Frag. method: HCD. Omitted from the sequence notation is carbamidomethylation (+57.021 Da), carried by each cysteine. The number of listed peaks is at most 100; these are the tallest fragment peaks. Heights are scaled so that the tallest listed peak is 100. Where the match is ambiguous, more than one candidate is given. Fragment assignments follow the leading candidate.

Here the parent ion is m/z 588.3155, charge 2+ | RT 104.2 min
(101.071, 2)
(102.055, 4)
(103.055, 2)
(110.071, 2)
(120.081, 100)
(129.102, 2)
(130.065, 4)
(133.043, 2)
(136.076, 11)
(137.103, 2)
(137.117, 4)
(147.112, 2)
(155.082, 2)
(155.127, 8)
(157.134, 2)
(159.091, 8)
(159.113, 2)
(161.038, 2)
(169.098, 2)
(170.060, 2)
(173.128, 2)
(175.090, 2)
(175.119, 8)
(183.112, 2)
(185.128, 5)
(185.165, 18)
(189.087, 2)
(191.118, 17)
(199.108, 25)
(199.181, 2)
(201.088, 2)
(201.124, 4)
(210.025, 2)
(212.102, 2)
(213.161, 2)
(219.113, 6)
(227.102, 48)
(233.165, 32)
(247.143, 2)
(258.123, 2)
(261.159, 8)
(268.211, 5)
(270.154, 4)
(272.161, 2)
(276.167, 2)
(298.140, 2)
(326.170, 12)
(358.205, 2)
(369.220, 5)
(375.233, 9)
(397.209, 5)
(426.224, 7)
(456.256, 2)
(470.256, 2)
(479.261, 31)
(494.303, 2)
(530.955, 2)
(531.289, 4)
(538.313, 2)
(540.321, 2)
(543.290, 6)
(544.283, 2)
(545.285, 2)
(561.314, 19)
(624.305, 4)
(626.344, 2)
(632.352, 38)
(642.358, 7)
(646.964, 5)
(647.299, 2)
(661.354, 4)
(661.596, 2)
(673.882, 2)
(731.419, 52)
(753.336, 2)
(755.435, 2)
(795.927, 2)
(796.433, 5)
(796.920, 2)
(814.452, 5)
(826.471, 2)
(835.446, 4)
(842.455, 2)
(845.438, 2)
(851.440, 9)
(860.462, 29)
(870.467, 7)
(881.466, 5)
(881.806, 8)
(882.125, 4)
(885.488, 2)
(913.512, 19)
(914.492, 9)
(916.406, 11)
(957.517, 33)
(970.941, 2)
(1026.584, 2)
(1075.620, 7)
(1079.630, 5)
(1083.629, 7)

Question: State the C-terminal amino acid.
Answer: Arginine (R)

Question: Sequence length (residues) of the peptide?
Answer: 10 residues long.

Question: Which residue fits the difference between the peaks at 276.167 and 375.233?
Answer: Delta = 99.066; match: valine (V) (residue mass 99.068).

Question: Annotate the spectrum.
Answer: {"E immonium": 102.06, "F immonium": 120.08, "W immonium": 159.09, "internal-AP": 169.10, "internal-VT-CO": 173.13, "y1": 175.12, "internal-VT-H2O": 183.11, "a2": 191.12, "internal-PE-CO": 199.11, "internal-VT": 201.12, "b2": 219.11, "internal-PE": 227.10, "internal-AW": 258.12, "y2": 276.17, "internal-APE": 298.14, "internal-PEV": 326.17, "y3-NH3": 358.21, "y3": 375.23, "internal-APEV": 397.21, "y8-H2O++": 470.26, "y8++": 479.26, "y4": 561.31, "y5": 632.35, "y6": 731.42, "y7-H2O": 842.46, "y7": 860.46, "y8": 957.52}

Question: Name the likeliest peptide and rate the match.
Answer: FAPEVAWVTR (secure)

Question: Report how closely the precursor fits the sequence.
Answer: The m/z should be 588.3140 in theory, so the error is +2.5 ppm.

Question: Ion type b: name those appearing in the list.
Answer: b2.